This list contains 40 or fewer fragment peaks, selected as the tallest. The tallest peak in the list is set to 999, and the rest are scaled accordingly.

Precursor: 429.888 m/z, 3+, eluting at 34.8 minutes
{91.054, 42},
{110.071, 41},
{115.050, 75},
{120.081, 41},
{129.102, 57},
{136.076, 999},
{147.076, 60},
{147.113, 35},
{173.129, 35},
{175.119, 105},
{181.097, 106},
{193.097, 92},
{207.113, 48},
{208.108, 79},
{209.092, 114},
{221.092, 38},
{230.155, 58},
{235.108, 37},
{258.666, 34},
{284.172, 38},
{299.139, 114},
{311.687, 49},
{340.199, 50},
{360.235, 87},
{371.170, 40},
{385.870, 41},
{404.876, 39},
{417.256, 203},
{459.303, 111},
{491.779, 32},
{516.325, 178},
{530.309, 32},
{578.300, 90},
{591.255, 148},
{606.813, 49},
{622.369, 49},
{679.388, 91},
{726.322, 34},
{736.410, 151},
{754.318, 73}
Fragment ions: imm. Y = 136.076; y1 = 175.119; YG-28 internal = 193.097; b2-18 = 208.108; b2-17 = 209.092; YG internal = 221.092; y3^2 = 258.666; y4^2 = 340.199; b3-18 = 371.170; y2 = 417.256; y3 = 516.325; b5-18 = 591.255; y4 = 679.388; y5 = 736.410; b6-18 = 754.318
Rank 1: QPYYGYVK(gg)R (0.99)
Mods: a diglycine remnant of ubiquitin on K8; Formula: C60H86N16O16; Share of listed intensity explained: 63%; Bond coverage: 5 of 8; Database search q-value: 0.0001; Source protein: DNA-dependent metalloprotease SPRTN (Sprtn, G3X912); Protein positions: 178-186; Protein's organism: Mus musculus; Measured neutral mass: 1286.642 Da

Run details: The sample was obtained from Mus musculus. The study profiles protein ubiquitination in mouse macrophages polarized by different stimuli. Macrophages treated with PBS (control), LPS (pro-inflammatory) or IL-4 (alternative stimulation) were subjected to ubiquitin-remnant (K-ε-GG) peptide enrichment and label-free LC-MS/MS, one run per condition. Sample details: material: macrophages; treatment: vehicle (PBS); extract: K-ε-GG ubiquitin remnant peptide enrichment. Digestion: trypsin. Spectra were recorded on Q Exactive using HCD fragmentation.